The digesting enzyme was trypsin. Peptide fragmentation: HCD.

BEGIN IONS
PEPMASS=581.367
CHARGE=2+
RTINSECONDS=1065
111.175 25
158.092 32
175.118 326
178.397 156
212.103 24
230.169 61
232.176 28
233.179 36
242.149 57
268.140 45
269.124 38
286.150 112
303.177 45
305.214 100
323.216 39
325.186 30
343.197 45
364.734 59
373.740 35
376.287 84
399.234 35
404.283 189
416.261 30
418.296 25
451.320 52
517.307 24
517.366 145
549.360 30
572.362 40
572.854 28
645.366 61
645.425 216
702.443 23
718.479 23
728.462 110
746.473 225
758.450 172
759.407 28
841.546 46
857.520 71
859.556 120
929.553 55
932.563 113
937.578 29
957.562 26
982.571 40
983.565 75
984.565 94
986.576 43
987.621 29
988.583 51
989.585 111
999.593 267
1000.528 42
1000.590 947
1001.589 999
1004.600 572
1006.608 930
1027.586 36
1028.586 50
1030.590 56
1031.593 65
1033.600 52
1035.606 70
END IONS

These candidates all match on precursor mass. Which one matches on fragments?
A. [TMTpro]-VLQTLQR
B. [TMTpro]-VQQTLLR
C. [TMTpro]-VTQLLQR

A, peptide [TMTpro]-VLQTLQR. Matched b and y ions stand at 12 for A, 4 for B and 8 for C.

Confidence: near certain
Peaks accounted for:
y_1-NH3: 158.092
y_1: 175.118
y_2-NH3: 286.150
y_2: 303.177
tag ion: 305.214
internal-LQT-H2O: 325.186
internal-LQT: 343.197
a_1: 376.287
y_3-NH3: 399.234
b_1: 404.283
y_3: 416.261
y_4: 517.307
b_2: 517.366
p-H2O^2: 572.362
p-NH3^2: 572.854
y_5: 645.366
b_3: 645.425
a_4: 718.479
b_4-H2O: 728.462
b_4: 746.473
y_6: 758.450
b_5-H2O: 841.546
b_5: 859.556
b_6: 987.621